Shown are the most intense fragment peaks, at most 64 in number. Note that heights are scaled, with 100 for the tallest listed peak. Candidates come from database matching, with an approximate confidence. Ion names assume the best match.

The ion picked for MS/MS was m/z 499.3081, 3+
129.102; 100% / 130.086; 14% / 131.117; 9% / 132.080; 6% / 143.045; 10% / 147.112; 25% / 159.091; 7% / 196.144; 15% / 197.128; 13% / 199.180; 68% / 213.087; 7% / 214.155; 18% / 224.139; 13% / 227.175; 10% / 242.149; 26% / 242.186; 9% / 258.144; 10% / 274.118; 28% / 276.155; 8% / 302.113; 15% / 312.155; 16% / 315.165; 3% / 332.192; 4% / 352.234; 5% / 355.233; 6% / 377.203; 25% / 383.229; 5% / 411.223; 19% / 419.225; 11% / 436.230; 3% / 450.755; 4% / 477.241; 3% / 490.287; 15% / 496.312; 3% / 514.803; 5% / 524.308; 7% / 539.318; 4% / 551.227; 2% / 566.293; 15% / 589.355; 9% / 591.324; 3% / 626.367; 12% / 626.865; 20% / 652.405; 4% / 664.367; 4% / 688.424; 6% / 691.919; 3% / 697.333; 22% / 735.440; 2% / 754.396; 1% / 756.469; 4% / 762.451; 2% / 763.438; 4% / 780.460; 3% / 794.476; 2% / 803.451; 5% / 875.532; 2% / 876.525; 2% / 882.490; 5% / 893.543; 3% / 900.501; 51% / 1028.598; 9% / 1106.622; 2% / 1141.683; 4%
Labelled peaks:
147.112: y(1)+ +K
276.155: y(2)+ +E
377.203: y(3)+ +T
490.287: y(4)+ +I
589.355: y(5)+ +V
688.424: y(6)+ +V
803.451: y(7)+ +D
900.501: y(8)+ +P
450.755: y(8)++
1028.598: y(9)+ +K
514.803: y(9)++
1141.683: y(10)+ +L
691.919: y(12)++ +IQ
227.175: b(2)+ +II
355.233: b(3)+ +Q
129.102: y(1)-H2O+
130.086: y(1)-NH3+
258.144: y(2)-H2O+
882.490: y(8)-H2O+
626.367: y(11)-H2O++
626.865: y(11)-NH3++
199.180: a(2)+
213.087: int PD
214.155: int IQ-CO
242.149: int IQ
242.186: int LK
312.155: int PDV
411.223: int PDVV
524.308: int PDVVI
Interpretation: IIQLKPDVVITEK
Probability: 0.99
Mass error: +0.2 ppm
Intensity explained: 69%
Cleavages seen: 12 of 12
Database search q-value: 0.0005
Measured neutral mass: 1494.902 Da
Specificity: one end was not made by the enzyme
Order not fixed by the main ion series: none

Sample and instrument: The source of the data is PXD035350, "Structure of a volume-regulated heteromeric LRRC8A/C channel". Species listed for the study: Homo sapiens and Mus musculus. Protein cleavage by trypsin. The instrument was Orbitrap Exploris 480.